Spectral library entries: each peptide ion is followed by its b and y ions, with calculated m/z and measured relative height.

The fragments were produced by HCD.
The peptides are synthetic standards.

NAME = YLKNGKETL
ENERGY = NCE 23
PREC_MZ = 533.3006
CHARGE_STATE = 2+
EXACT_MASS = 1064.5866
902.531 8 [y8+]
833.452 17 [b7+]
789.446 100 [y7+]
704.409 10 [b6+]
661.352 48 [y6+]
547.309 12 [y5+]
519.293 8 [b4+]
467.753 54 [b8++]
451.769 24 [y8++]
417.229 5 [b7++]
395.227 79 [y7++]
277.155 38 [b2+]
233.150 22 [y2+]
132.102 8 [y1+]

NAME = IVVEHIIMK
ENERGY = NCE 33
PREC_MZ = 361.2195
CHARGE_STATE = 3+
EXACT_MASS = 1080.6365
869.491 15 [y7+]
770.423 36 [y6+]
691.414 12 [b6+]
641.380 32 [y5+]
578.330 27 [b5+]
504.321 28 [y4+]
435.249 13 [y7++]
391.237 48 [y3+]
385.715 8 [y6++]
321.194 28 [y5++]
278.153 61 [y2+]
213.160 16 [b2+]
147.113 100 [y1+]

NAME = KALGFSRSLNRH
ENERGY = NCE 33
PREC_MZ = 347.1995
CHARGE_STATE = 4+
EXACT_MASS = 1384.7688
626.337 6 [y5+]
593.826 15 [y10++]
539.305 2 [y4+]
537.284 100 [y9++]
508.773 15 [y8++]
435.239 26 [y7++]
426.221 7 [y3+]
391.723 2 [y6++]
370.245 4 [b4+]
339.518 3 [y8+++]
313.672 1 [y5++]
313.223 2 [b3+]
312.178 4 [y2+]
200.139 4 [b2+]
156.077 54 [y1+]

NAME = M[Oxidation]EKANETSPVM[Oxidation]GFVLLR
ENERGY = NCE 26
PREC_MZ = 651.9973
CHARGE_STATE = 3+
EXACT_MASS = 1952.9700
1134.634 5 [y10+]
1103.504 4 [b10+]
1047.602 24 [y9+]
950.549 8 [y8+]
907.383 37 [b8+]
851.481 47 [y7+]
820.351 6 [b7+]
727.818 2 [b13++]
719.303 7 [b6+]
704.445 48 [y6+]
654.284 2 [b12++]
647.424 8 [y5+]
625.773 3 [b11++]
590.260 2 [b5+]
567.821 13 [y10++]
552.255 5 [b10++]
524.305 100 [y9++]
502.721 4 [b9++]
500.355 11 [y4+]
476.217 1 [b4+]
475.778 3 [y8++]
454.195 4 [b8++]
426.244 8 [y7++]
410.679 3 [b7++]
405.180 1 [b3+]
401.287 9 [y3+]
360.155 2 [b6++]
288.203 4 [y2+]
277.085 2 [b2+]
175.119 6 [y1+]

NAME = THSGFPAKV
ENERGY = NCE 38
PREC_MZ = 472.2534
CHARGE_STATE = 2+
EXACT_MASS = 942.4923
705.393 11 [y7+]
698.326 7 [b7+]
627.289 5 [b6+]
618.361 2 [y6+]
561.340 2 [y5+]
530.236 54 [b5+]
421.730 2 [y8++]
414.271 33 [y4+]
413.714 2 [b8++]
383.167 12 [b4+]
326.146 15 [b3+]
317.218 6 [y3+]
246.181 43 [y2+]
239.114 100 [b2+]
118.086 6 [y1+]

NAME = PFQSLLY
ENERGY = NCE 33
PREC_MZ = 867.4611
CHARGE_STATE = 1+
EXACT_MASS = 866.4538
686.387 10 [b6+]
623.340 3 [y5+]
573.303 28 [b5+]
460.219 52 [b4+]
373.187 100 [b3+]
295.165 4 [y2+]
245.128 41 [b2+]
182.081 1 [y1+]

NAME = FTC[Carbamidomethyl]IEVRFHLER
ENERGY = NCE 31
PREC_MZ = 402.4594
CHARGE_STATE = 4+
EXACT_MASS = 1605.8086
701.373 5 [y5+]
679.854 34 [y10++]
599.838 100 [y9++]
554.305 6 [y4+]
543.296 97 [y8++]
487.254 3 [y11+++]
478.775 53 [y7++]
453.571 10 [y10+++]
429.241 9 [y6++]
417.246 13 [y3+]
400.228 4 [y9+++]
362.533 1 [y8+++]
351.190 1 [y5++]
319.519 7 [y7+++]
304.162 7 [y2+]
277.656 2 [y4++]
249.123 3 [b2+]
209.126 1 [y3++]
175.119 23 [y1+]

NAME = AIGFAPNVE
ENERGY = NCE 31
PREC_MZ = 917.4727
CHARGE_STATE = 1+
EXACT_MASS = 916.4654
846.436 2 [y8+]
770.420 3 [b8+]
671.351 2 [b7+]
529.262 16 [y5+]
460.255 5 [b5+]
458.225 100 [y4+]
389.218 6 [b4+]
361.172 5 [y3+]
247.129 8 [y2+]
242.150 7 [b3+]
185.128 3 [b2+]
148.060 2 [y1+]

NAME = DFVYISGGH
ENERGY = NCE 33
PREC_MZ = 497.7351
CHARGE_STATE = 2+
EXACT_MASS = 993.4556
732.367 25 [y7+]
633.299 59 [y6+]
525.234 1 [b4+]
470.236 37 [y5+]
362.171 21 [b3+]
357.152 66 [y4+]
317.153 3 [y6++]
270.120 24 [y3+]
263.103 83 [b2+]
213.098 19 [y2+]
156.077 100 [y1+]

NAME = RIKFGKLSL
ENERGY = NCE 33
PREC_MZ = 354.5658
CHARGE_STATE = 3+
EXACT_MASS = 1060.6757
730.472 24 [b6+]
664.403 6 [y6+]
602.377 26 [b5+]
545.356 6 [b4+]
517.334 36 [y5+]
465.798 15 [b8++]
460.313 8 [y4+]
422.282 24 [b7++]
398.287 100 [b3+]
365.740 52 [b6++]
332.218 5 [y3+]
301.692 3 [b5++]
273.182 25 [b4++]
270.192 67 [b2+]
219.134 28 [y2+]
199.647 3 [b3++]
132.102 55 [y1+]

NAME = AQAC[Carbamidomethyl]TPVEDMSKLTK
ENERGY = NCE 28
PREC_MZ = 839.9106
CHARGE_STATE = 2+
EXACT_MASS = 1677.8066
1479.718 25 [y13+]
1431.661 4 [b13+]
1408.681 14 [y12+]
1248.650 31 [y11+]
1147.603 100 [y10+]
1050.550 4 [y9+]
951.482 6 [y8+]
740.363 33 [y13++]
707.412 4 [y6+]
704.844 8 [y12++]
629.271 17 [b6+]
624.829 5 [y11++]
576.372 4 [y5+]
574.305 7 [y10++]
532.218 13 [b5+]
431.171 7 [b4+]
361.245 6 [y3+]
271.140 23 [b3+]
248.160 6 [y2+]
200.103 36 [b2+]
147.113 7 [y1+]

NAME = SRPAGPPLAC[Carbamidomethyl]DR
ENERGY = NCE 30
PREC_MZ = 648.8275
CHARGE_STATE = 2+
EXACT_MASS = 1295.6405
1122.536 51 [b11+]
1053.515 100 [y10+]
1007.509 2 [b10+]
956.462 3 [y9+]
885.425 15 [y8+]
847.478 10 [b9+]
828.403 16 [y7+]
776.441 4 [b8+]
527.261 37 [y10++]
469.252 7 [b5+]
414.705 4 [y7++]
412.230 3 [b4+]
290.146 2 [y2+]
244.140 44 [b2+]
175.119 45 [y1+]